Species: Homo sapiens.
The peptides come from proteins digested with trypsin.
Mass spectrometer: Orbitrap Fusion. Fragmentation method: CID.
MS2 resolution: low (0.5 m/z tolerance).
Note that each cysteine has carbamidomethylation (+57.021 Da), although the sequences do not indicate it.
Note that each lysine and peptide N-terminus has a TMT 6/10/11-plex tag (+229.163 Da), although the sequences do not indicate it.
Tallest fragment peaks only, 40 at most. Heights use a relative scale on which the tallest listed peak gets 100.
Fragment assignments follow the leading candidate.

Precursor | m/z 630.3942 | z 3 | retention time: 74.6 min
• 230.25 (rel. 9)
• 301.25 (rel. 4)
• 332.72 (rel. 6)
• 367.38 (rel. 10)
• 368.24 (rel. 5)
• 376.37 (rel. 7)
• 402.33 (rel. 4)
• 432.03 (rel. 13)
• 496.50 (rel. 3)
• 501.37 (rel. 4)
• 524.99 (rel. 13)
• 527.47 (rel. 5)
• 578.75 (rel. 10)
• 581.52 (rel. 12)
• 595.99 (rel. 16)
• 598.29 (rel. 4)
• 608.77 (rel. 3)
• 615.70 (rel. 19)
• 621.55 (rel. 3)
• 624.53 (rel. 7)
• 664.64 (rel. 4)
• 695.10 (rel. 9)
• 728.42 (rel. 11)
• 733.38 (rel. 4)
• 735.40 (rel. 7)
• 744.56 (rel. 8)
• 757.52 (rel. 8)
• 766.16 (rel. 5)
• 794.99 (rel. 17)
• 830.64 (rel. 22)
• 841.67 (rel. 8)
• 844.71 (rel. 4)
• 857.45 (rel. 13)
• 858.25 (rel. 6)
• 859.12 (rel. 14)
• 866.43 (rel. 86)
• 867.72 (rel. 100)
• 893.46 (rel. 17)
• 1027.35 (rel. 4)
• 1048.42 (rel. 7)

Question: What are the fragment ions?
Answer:
ion	m/z
y1 +K	376.37
y2^2+ +K	367.38
y3^2+ +E	432.03
y4^2+ +E	496.50
y5^2+ +G	524.99
y6^2+ +L	581.52
y8^2+ +NL	695.10
y9^2+ +V	744.56
y10^2+ +T	794.99
b1 +A	301.25
b2 +T	402.33
b3 +V	501.37
b5 +NL	728.42
b6 +L	841.67
b9^2+ +GEE	578.75
b10^2+ +K	757.52
y3-H2O	844.71
prec-H2O^3+	624.53

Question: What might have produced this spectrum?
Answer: ATVNLLGEEKK (confidence 0.99)

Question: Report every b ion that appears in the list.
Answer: b1, b2, b3, b5, b6, b9 and b10.

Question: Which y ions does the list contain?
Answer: y1, y2, y3, y4, y5, y6, y8, y9 and y10.